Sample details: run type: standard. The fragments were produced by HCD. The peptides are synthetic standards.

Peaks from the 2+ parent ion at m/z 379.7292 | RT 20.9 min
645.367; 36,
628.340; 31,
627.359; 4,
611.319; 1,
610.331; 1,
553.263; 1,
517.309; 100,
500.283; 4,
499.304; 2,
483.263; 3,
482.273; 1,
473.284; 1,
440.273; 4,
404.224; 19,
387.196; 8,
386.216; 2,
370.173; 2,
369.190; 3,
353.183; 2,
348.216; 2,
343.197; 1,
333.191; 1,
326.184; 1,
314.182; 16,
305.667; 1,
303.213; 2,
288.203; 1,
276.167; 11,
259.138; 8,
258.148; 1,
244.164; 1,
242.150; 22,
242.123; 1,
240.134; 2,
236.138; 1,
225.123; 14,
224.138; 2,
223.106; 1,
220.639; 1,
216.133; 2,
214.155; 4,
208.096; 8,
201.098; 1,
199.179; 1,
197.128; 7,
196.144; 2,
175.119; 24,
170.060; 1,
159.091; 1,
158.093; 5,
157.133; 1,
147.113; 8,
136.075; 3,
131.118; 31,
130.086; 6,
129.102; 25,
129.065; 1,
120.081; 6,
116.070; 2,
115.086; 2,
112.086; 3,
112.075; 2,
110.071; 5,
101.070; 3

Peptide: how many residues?
Its length is 6 residues.

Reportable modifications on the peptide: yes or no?
No, nothing to report.

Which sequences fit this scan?
  LQLQTR (0.99)

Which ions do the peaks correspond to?
101.07 = imm(Q), 112.09 = imm(R-NH3), 158.09 = y1-NH3, 175.12 = y1, 214.16 = a2, 224.14 = b2-H2O, 225.12 = b2-NH3, 242.15 = b2, 259.14 = y2-NH3, 276.17 = y2, 314.18 = y5-H2O++, 343.20 = int LQT, 386.22 = y3-H2O, 387.20 = y3-NH3, 404.22 = y3, 500.28 = y4-NH3, 517.31 = y4, 627.36 = y5-H2O, 628.34 = y5-NH3, 645.37 = y5